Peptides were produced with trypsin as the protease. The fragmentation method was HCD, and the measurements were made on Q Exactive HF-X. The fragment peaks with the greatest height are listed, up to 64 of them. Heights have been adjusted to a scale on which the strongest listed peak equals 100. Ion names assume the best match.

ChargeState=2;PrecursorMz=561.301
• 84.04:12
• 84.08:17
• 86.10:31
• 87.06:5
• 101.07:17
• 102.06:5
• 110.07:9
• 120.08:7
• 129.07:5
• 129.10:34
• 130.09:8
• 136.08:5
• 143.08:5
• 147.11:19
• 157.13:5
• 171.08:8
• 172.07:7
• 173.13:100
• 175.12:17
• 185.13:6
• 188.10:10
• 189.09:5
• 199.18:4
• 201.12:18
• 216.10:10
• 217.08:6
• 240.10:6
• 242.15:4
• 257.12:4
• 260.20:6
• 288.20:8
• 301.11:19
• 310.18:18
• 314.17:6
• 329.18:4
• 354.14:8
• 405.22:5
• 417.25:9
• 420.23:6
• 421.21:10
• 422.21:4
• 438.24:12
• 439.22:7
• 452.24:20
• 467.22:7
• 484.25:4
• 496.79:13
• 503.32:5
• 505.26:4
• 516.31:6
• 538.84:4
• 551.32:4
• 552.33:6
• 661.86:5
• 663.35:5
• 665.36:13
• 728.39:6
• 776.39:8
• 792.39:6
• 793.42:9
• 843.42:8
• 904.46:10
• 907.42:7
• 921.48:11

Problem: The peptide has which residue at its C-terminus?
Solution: Lysine (K)

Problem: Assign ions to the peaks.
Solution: 147.11 (y1); 310.18 (y2); 438.24 (y3); 551.32 (y4); 665.36 (y5); 793.42 (y6); 921.48 (y7); 201.12 (b2); 329.18 (b3); 129.10 (y1-H2O); 130.09 (y1-NH3); 420.23 (y3-H2O); 421.21 (y3-NH3); 776.39 (y6-NH3); 904.46 (y7-NH3); 173.13 (a2); 242.15 (int IQ); 257.12 (int QQ); 405.22 (int IQY); 484.25 (int IQQN); 84.04 (Imm-Q-NH3); 84.08 (Imm-K-NH3); 86.10 (Imm-L/I); 87.06 (Imm-N); 101.07 (Imm-Q); 136.08 (Imm-Y)

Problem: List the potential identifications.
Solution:
  SIQQNIQYK [firm]
Probably mixed in: NTDEM(ox)VELR (2+, m/z 561.76): 175.12 (y1); 216.10 (b2); 288.20 (y2); 417.25 (y3); 516.31 (y4); 663.35 (y5); 792.39 (y6); 907.42 (y7)